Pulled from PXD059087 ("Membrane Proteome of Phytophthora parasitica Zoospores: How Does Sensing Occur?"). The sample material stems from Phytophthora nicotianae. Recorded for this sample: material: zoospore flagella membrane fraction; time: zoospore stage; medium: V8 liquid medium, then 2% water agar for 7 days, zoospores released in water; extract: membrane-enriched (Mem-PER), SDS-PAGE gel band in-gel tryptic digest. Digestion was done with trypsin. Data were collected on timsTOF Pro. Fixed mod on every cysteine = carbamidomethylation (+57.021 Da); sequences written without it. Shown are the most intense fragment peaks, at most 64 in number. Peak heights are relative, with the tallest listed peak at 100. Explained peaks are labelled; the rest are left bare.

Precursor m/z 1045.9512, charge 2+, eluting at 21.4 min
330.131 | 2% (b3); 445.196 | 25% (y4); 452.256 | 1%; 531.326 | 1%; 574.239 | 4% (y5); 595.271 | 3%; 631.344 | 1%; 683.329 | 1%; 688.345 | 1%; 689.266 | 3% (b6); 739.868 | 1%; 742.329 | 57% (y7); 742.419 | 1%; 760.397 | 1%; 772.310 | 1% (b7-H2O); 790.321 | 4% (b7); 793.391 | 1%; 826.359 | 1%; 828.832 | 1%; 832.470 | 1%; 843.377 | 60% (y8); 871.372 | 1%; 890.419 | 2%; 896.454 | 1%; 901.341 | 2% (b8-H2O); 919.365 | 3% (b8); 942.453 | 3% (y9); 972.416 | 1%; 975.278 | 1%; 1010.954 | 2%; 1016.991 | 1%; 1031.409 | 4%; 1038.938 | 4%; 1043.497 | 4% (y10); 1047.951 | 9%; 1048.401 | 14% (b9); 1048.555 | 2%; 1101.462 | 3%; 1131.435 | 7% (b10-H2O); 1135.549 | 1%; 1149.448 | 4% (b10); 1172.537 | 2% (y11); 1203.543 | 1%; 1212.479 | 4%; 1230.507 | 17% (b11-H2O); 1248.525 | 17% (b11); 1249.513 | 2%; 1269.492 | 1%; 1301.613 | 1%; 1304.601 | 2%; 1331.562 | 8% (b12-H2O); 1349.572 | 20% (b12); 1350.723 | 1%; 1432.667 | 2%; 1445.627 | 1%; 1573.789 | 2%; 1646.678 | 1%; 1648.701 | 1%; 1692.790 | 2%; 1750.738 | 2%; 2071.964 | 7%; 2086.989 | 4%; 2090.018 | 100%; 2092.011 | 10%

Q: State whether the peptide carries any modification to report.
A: No reportable modification.

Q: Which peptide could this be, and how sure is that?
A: AEETEETEETVTPAEPEAE
Confidence in the match: 99%

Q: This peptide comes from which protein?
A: PX domain-containing protein (L917_00637, W2M056), residues 96 to 114; it is shared, with other genes numbering 2.

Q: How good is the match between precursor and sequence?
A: The computed m/z is 1045.9422; the error is therefore +8.6 ppm.

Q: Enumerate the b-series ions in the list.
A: b3, b6, b7, b8, b9, b10, b11 and b12.

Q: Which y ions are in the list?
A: y4, y5, y7, y8, y9, y10 and y11.